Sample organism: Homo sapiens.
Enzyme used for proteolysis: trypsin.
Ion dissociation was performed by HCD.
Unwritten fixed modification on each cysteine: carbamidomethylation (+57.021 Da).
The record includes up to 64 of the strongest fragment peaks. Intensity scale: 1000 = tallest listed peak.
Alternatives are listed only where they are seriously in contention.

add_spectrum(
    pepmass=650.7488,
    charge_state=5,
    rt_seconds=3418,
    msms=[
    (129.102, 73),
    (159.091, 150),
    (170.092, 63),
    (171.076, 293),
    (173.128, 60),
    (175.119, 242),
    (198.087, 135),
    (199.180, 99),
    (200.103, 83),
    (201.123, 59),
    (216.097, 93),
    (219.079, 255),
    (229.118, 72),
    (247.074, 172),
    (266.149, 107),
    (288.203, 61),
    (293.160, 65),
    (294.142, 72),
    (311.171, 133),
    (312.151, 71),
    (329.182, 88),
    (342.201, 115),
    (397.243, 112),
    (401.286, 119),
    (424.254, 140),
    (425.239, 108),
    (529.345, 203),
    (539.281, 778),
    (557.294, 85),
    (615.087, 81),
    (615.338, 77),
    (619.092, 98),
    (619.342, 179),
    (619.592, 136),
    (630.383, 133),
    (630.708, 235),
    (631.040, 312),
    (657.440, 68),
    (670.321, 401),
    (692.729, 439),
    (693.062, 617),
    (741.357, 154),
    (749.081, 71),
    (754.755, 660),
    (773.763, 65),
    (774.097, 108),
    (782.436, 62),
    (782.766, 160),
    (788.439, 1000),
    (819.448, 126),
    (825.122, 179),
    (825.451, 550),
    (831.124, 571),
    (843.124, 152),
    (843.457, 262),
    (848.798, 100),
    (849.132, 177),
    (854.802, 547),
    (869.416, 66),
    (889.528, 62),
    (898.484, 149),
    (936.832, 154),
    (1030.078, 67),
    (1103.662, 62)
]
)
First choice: QSLLDMAQTWGEFRVVERTITMKQLLR 99%
Chemical formula: C143H237N41O41S2
Intensity explained: 71%
Backbone bonds with an ion: 18 of 26
Organism: Homo sapiens
Observed mass: 3248.708 Da
Order not fixed by the main ion series: Q1-S2, G11-E12, F13-E17, T19-I20, T21-M22
Peak labels:
175.12  y1
288.20  y2
401.29  y3
529.35  y4
657.44  y5
889.53  y7
1103.66  y9
630.38  y10(2+)
630.71  y15(3+)
692.73  y17(3+)
754.76  y18(3+)
788.44  y19(3+)
831.12  y20(3+)
854.80  y21(3+)
898.48  y22(3+)
936.83  y23(3+)
216.10  b2
329.18  b3
557.29  b5
1030.08  y17-NH3(2+)
198.09  b2-H2O
311.17  b3-H2O
424.25  b4-H2O
425.24  b4-NH3
539.28  b5-H2O
670.32  b6-H2O
741.36  b7-H2O
869.42  b8-H2O
173.13  int. SL-CO
200.10  int. AQ
201.12  int. SL
219.08  int. DM-CO
229.12  int. LD
247.07  int. DM
342.20  int. LLD
159.09  imm W
631.04  y15(3+) 13C
693.06  y17(3+) 13C